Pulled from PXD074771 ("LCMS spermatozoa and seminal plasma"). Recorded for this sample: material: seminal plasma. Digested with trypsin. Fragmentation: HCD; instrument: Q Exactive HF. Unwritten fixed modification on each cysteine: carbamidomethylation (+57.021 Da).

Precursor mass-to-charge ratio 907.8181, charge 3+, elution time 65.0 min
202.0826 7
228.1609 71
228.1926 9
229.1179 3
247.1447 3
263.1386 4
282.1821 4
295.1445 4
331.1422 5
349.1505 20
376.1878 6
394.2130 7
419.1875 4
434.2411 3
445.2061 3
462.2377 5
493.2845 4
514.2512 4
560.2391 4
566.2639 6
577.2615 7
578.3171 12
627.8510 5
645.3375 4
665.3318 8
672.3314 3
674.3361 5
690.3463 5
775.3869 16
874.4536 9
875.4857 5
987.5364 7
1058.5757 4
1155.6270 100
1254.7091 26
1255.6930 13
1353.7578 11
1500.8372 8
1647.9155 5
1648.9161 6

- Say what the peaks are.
  y5 674.3361
y6 +T 775.3869
y7 +V 874.4536
y8 +L 987.5364
y9 +A 1058.5757
y10 +P 1155.6270
y10 2+ 578.3171
y11 2+ +V 627.8510
y12 +V 1353.7578
y13 +F 1500.8372
y14 +F 1647.9155
b2 +NS 202.0826
b3 +F 349.1505
b4 +L 462.2377
b5 +D 577.2615
b6 +L 690.3463
b3-H2O 331.1422
b4-NH3 445.2061
b5-NH3 560.2391
b6-H2O 672.3314
a4 434.2411
internal LD 229.1179
internal VF 247.1447
internal PAL 282.1821
internal FF 295.1445
internal FLD 376.1878
internal VFF 394.2130
internal VFFV 493.2845
y14 isotope 1648.9161

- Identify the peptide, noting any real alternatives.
  NSFLDLLGDVFFVVPALVTAQYHR (confident, 99%)

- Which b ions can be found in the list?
  b2, b3, b4, b5 and b6.

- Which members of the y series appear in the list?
  y5, y6, y7, y8, y9, y10, y11, y12, y13 and y14.

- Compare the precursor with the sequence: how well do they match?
  Calculated m/z: 907.8182; error: -0.1 ppm.